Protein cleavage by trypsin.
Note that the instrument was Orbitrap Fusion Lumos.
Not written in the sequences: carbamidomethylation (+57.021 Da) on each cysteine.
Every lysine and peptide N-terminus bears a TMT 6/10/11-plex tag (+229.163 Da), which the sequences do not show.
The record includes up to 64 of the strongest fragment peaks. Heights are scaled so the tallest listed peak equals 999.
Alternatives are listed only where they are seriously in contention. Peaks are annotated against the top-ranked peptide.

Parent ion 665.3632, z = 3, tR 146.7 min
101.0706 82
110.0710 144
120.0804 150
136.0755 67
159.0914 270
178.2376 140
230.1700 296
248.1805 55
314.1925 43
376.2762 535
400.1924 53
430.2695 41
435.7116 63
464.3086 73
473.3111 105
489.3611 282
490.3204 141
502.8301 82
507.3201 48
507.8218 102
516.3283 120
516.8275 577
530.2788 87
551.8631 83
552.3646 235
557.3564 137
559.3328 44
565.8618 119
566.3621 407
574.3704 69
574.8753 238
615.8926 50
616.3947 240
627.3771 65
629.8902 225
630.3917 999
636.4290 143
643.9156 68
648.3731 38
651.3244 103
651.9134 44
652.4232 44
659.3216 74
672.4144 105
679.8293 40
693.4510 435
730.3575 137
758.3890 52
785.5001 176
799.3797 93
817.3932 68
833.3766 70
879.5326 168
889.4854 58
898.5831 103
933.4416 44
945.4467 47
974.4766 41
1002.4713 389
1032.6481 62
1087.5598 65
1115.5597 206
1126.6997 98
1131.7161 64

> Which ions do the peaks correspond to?
376.2762,y1
489.3611,y2
636.4290,y3
693.4510,y4
879.5326,y5
530.2788,b3
659.3216,b4
730.3575,b5
817.3932,b6
945.4467,b8
1002.4713,b9
1115.5597,b10
799.3797,b6-H2O
974.4766,a9
1087.5598,a10
101.0706,imm. Q
120.0804,imm. F
159.0914,imm. W
230.1700,whole tag

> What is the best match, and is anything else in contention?
GQDEASAGGLWGFIK [99%]
Apparently also in the isolation window: LESLLLLDLQHNK [z=3] - y2 490.3204, b3 559.3328, y3 627.3771, b4 672.4144, b5 785.5001, b6 898.5831, b8 1126.6997